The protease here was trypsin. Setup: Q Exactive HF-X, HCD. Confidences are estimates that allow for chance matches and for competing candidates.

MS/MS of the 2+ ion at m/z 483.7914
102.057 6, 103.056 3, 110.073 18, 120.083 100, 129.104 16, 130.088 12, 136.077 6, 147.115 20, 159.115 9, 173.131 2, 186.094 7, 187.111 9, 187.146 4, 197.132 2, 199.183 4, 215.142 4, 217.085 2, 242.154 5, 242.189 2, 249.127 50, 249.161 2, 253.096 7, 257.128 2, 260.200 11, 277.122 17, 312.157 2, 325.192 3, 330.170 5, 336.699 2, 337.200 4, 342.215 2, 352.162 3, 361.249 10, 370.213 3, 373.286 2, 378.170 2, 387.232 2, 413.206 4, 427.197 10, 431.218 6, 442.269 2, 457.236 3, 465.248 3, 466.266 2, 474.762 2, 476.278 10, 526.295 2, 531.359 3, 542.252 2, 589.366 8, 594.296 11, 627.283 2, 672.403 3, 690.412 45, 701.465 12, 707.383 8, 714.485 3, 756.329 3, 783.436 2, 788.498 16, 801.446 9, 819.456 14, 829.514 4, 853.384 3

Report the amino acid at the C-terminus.
That is lysine (K).

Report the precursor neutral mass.
The m/z less the proton mass (1.00728), all multiplied by 2, is 965.568 Da.

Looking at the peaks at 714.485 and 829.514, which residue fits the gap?
The spacing comes out at 115.029. That corresponds to aspartate (D), residue mass 115.027.

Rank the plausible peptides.
#1 HDVIEILK	0.99

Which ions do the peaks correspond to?
y(1)	147.115
y(2)	260.200
y(3)	373.286
y(6)	714.485
y(7)	829.514
b(2)	253.096
b(3)	352.162
b(4)	465.248
b(5)	594.296
b(6)	707.383
y(1)-H2O	129.104
y(1)-NH3	130.088
y(2)-H2O	242.189
E immonium	102.057
H immonium	110.073
Looks chimeric with: FETLDTLK (2+, m/z 483.77): b(2) 277.122, y(3) 361.249, b(3) 378.170, y(4) 476.278, y(5) 589.366, y(6) 690.412, y(7) 819.456